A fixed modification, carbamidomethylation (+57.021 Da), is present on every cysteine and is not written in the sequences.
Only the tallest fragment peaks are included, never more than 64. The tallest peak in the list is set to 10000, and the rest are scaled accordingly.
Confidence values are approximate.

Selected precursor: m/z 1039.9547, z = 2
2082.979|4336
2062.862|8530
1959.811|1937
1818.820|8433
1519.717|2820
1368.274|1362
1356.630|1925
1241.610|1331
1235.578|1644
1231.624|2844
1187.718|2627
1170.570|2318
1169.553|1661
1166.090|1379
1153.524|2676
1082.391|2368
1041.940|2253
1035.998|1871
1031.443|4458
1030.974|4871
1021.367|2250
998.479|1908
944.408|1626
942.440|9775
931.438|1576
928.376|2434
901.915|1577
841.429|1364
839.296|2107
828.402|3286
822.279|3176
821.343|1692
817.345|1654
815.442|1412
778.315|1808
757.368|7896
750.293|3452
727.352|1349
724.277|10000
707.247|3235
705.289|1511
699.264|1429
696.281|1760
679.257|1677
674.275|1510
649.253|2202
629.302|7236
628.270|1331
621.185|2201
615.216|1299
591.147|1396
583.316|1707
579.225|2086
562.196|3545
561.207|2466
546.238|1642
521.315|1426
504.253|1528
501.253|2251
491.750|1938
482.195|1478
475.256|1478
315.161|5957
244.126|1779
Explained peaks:
- 724.277: b5
- 942.440: y8
- 1818.820: y15
- 757.368: y6
- 629.302: y5
- 315.161: y3
- 1031.443: p-NH3++
- 828.402: y7
- 707.247: b5-NH3
- 822.279: b6-NH3
- 561.207: b4
- 501.253: y4
- 1021.367: b8-NH3
- 839.296: b6
- 244.126: y2
- 696.281: a5
- 1169.553: y10
Peptide matches:
1. MEWNYDAQVNAQQWAD[Dehydrated]K (prob. 0.30)
Neutral mass: 2077.895 Da

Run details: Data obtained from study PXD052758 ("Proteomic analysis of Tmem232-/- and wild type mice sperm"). Organism: Mus musculus. The sample: material: sperm from caudal epididymis; time: 8 weeks old; multiplexed genotypes: Tmem232 knockout and wild type. Cleavage enzyme: trypsin. MS/MS acquired on timsTOF Pro. Multiply charged fragments may be listed at their singly charged m/z, since the data were charge-deconvoluted.